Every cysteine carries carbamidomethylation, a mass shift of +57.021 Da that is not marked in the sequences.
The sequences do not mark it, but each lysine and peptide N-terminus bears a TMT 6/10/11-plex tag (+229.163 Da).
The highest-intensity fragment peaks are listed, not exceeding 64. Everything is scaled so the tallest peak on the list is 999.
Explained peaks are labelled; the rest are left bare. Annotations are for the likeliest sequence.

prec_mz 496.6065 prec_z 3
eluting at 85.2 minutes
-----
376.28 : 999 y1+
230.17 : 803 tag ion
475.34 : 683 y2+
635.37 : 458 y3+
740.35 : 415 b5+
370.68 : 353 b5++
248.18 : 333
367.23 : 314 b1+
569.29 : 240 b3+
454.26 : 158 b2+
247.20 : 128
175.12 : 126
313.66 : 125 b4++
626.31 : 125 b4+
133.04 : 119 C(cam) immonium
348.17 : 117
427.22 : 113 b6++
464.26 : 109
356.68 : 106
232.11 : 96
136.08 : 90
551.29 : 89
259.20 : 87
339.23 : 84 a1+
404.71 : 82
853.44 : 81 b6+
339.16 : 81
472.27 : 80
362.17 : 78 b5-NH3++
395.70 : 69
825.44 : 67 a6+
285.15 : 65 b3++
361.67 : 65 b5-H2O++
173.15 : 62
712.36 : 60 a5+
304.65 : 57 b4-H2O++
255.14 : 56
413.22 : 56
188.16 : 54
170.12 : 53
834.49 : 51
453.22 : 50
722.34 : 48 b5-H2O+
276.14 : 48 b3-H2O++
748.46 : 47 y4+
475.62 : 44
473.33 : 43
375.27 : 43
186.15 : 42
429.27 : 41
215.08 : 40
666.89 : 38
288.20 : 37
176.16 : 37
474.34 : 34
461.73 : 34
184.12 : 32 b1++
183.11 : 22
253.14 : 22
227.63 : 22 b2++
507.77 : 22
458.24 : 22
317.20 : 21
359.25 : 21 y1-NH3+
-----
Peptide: HSDGNLCVK [99%]
Modified residues: only the fixed ones | Theoretical neutral mass: 1486.7968 Da | Mass error: +0.6 ppm | Backbone bonds with an ion: 8 of 8 | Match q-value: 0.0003 | Source protein: Signal recognition particle 9 kDa protein (SRP9, P49458) | Taxon: Homo sapiens

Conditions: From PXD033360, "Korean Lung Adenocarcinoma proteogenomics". Material from Homo sapiens was analysed. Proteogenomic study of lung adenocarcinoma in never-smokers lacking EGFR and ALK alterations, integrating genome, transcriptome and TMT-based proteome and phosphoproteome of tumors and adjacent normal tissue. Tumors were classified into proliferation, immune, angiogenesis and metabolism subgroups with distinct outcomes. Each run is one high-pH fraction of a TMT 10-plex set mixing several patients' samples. Recorded for this sample: material: lung tissue; clinical group: never-smoker lung adenocarcinoma without EGFR or ALK alteration; extract: tryptic peptides, high-pH reversed-phase fraction, global proteome; fraction: 10. Proteolytic enzyme: trypsin. Fragmentation was carried out by HCD, with Q Exactive as the instrument.